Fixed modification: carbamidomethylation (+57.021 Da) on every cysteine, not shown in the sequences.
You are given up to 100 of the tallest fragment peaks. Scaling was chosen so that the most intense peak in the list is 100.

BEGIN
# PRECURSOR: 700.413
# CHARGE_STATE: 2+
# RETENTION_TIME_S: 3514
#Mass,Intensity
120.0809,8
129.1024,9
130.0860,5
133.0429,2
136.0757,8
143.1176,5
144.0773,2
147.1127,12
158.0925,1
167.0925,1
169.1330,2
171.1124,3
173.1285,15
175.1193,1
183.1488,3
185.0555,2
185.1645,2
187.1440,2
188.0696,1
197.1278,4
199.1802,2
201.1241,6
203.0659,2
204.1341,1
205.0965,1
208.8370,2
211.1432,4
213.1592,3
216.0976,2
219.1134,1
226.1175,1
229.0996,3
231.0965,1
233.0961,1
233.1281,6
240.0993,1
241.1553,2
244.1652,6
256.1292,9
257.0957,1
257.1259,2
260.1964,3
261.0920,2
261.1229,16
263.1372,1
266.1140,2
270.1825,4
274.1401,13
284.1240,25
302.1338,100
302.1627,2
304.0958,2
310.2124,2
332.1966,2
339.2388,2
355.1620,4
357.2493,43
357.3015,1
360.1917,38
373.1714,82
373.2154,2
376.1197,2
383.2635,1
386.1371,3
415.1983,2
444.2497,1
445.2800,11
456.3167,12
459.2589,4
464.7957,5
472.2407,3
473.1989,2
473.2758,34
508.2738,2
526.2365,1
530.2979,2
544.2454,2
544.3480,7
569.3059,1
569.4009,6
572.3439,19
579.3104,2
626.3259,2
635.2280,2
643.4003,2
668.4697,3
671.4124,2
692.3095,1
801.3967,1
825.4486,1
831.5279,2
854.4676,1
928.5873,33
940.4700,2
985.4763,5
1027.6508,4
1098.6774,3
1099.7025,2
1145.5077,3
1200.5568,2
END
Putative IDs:
  (fo)-SSVAVPYVIVPLK (highly likely)
Elemental formula: C67H110N14O18
Theoretical neutral mass: 1398.8123 Da
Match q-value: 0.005
Protein's organism: Bos taurus
Precursor neutral mass: 1398.811 Da
Fragment assignments:
| m/z | ion |
|---|---|
| 302.1338 | b3 |
| 373.1714 | b4 |
| 357.2493 | y3 |
| 360.1917 | internal-VPY |
| 473.2758 | internal-PYVI |
| 928.5873 | y8 |
| 284.1240 | b3-H2O |
| 572.3439 | internal-PYVIV |
| 261.1229 | internal-PY |
| 274.1401 | a3 |
| 147.1127 | y1 |
| 456.3167 | y4 |
| 129.1024 | y1-H2O |
| 136.0757 | Imm-Y |
| 233.1281 | internal-PY-CO |
| 569.4009 | y5 |
| 143.1176 | internal-VA-CO |
| 130.0860 | y1-NH3 |
| 464.7957 | y8++ |
| 1027.6508 | y9 |
| 197.1278 | internal-VP |
| 459.2589 | internal-VPYV |
| 355.1620 | b4-H2O |
| 211.1432 | internal-PL |
| 270.1825 | internal-VAV |
| 171.1124 | internal-VA |
| 183.1488 | internal-PL-CO |
| 668.4697 | y6 |
| 260.1964 | y2 |
| 472.2407 | b5 |
| 213.1592 | internal-VI |
| 169.1330 | internal-VP-CO |
| 831.5279 | y7 |
| 339.2388 | y3-H2O |
| 185.1645 | internal-VI-CO |
| 185.0555 | b2-H2O |
| 203.0659 | b2 |
| 310.2124 | internal-IVP |
| 263.1372 | internal-YV |

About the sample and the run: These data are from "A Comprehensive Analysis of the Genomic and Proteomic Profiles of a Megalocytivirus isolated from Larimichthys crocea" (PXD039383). The sample derives from Megalocytivirus sp. Lysis in urea/SDS buffer, reduction with DTT, alkylation with iodoacetamide, acetone precipitation, trypsin digestion, C18 desalting; nanoLC C18 with Q Exactive HF, data-dependent acquisition, m/z 350-1500. The sample: strain: FD201807; material: supernatant of virus-infected cells; genome: OQ475017. Digest: trypsin. Fragmentation: HCD; instrument: Q Exactive HF.